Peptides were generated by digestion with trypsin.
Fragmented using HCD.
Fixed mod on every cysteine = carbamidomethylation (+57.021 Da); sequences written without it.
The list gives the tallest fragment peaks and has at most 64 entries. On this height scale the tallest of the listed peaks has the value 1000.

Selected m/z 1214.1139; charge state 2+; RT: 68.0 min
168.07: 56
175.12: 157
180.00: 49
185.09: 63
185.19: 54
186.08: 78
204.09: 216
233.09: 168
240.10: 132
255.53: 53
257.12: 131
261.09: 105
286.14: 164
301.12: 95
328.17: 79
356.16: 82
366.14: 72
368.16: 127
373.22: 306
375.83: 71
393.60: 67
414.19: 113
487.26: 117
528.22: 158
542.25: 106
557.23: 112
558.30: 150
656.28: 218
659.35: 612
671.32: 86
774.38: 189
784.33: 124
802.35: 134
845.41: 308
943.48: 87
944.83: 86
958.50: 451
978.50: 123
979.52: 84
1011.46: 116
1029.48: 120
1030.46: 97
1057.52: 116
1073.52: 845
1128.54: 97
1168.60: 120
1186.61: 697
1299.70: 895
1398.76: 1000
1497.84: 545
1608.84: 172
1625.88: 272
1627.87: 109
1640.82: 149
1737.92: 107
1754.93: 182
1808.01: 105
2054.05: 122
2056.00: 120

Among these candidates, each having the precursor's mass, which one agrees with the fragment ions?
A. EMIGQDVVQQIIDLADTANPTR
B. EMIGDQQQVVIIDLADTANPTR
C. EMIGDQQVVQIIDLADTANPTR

B, namely EMIGDQQQVVIIDLADTANPTR. b and y ions with a match: 14 for A, 19 for B and 16 for C.

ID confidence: almost certain, 99%
Peaks accounted for: 175.12 [y1]; 373.22 [y3]; 487.26 [y4]; 558.30 [y5]; 659.35 [y6]; 774.38 [y7]; 845.41 [y8]; 958.50 [y9]; 1073.52 [y10]; 1186.61 [y11]; 1299.70 [y12]; 1398.76 [y13]; 1497.84 [y14]; 1625.88 [y15]; 2054.05 [y19]; 261.09 [b2]; 802.35 [b7]; 1029.48 [b9]; 1128.54 [b10]; 1168.60 [y11-H2O]; 1608.84 [y15-NH3]; 356.16 [b3-H2O]; 528.22 [b5-H2O]; 656.28 [b6-H2O]; 784.33 [b7-H2O]; 1011.46 [b9-H2O]; 233.09 [a2]; 257.12 [int. QQ]; 286.14 [int. IGD]; 301.12 [int. GDQ]